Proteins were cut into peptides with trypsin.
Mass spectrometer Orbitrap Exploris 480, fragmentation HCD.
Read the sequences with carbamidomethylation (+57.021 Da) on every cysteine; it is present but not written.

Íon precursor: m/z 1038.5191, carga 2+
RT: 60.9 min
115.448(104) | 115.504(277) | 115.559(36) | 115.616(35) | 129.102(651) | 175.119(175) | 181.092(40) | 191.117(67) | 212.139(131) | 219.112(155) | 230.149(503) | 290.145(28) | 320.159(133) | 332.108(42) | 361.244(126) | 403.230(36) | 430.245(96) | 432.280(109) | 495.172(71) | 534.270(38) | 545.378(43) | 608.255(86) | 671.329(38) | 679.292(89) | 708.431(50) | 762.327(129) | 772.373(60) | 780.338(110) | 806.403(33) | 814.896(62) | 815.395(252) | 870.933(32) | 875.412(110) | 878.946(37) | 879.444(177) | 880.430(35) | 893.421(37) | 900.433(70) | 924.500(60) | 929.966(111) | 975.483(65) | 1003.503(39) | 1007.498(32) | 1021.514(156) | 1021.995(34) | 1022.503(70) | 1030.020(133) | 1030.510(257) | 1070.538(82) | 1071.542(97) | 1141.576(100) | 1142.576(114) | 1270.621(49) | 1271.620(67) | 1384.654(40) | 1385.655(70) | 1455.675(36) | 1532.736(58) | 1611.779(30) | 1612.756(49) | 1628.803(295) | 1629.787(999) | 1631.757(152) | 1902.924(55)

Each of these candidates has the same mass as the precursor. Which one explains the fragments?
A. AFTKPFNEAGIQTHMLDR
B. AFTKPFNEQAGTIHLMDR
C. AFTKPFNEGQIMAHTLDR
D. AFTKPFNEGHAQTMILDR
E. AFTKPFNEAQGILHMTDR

A, AFTKPFNEAGIQTHMLDR. Matched b and y ions: 15 for A, 12 for B, 11 for C, 11 for D and 12 for E.

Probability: 0.99
Fragment ions: 175.119 y1, 191.117 a2, 219.112 b2, 290.145 y2, 320.159 b3, 403.230 y3, 430.245 b4-H2O, 534.270 y4, 671.329 y5, 772.373 y6, 814.896 y14²⁺, 878.946 y15²⁺, 900.433 y7, 1070.538 y9, 1071.542 y9 iso1, 1141.576 y10, 1142.576 y10 iso1, 1270.621 y11, 1271.620 y11 iso1, 1384.654 y12